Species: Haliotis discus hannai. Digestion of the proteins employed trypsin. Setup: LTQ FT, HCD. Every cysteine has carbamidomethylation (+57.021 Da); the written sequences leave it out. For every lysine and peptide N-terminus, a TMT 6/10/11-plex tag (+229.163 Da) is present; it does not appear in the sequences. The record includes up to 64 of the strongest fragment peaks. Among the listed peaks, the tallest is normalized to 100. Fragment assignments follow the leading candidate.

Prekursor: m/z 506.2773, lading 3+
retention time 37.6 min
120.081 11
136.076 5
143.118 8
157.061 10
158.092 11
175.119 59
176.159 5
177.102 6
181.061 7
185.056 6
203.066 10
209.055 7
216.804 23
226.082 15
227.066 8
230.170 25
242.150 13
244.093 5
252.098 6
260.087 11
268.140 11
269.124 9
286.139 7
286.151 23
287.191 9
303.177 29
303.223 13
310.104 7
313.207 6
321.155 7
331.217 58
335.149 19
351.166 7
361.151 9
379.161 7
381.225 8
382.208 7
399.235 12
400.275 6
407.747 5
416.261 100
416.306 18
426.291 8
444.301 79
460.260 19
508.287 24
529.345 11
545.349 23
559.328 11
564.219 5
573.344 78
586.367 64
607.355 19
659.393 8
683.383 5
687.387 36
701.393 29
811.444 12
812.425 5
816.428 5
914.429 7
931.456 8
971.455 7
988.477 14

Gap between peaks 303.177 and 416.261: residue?
It works out to 113.084, which fits leucine or isoleucine (L/I) (residue mass 113.084).

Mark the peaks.
y1-NH3+ (158.092); y1+ (175.119); internal-EN-H2O (226.082); whole tag (230.170); internal-LQ (242.150); internal-EN (244.093); internal-N[Deamidated]GI (286.139); y2-NH3+ (286.151); y2+ (303.177); a1+ (303.223); b1+ (331.217); y3-NH3+ (399.235); y3+ (416.261); a2+ (416.306); b2-H2O+ (426.291); b2+ (444.301); y4+ (529.345); a3+ (545.349); b3+ (573.344); y5+ (586.367); a4+ (659.393); b4+ (687.387); y6+ (701.393); y7-H2O+ (812.425); b5+ (816.428); b6-NH3+ (914.429); b6+ (931.456); b7-NH3+ (971.455); b7+ (988.477)

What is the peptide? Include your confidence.
- TLENEN[Deamidated]GILQR - 99%

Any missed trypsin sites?
Missed cleavages: none.

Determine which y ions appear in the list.
y1, y2, y3, y4, y5 and y6.